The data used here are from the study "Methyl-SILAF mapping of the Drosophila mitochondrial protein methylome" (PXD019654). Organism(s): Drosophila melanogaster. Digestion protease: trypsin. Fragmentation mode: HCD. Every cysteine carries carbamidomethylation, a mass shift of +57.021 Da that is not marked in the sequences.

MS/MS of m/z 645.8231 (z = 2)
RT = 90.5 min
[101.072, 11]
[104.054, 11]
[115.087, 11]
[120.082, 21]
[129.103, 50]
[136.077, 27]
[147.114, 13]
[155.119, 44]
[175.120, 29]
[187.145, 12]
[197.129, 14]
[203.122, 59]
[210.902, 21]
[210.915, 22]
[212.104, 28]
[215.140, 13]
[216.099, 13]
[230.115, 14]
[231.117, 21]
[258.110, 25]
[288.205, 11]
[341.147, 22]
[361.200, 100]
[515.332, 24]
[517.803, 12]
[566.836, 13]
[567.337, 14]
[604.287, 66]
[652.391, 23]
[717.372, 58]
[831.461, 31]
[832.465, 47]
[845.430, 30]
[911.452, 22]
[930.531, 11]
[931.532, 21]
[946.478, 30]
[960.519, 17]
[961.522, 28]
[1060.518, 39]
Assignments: 175.12 (y1+); 361.20 (y2+); 604.29 (y5+); 717.37 (y6+); 845.43 (y7+); 946.48 (y8+); 1060.52 (y9+); 231.12 (b2+); 203.12 (a2+); 212.10 (int TQ-H2O); 216.10 (int NT); 230.12 (int TQ); 101.07 (immonium Q); 104.05 (immonium M)
Putative peptide: VMNTQLGADWR [high, 99%]
Mods: none | Chemical formula: C55H87N17O17S | Theoretical neutral mass: 1289.6187 Da | Bond coverage: 7 of 10 | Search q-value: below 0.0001 | Protein: Coenzyme Q8 (Coq8, Q9VYI6) | Organism: Drosophila melanogaster | Precursor neutral mass: 1289.632 Da | Order taken from the database: V1-M2, G7-D9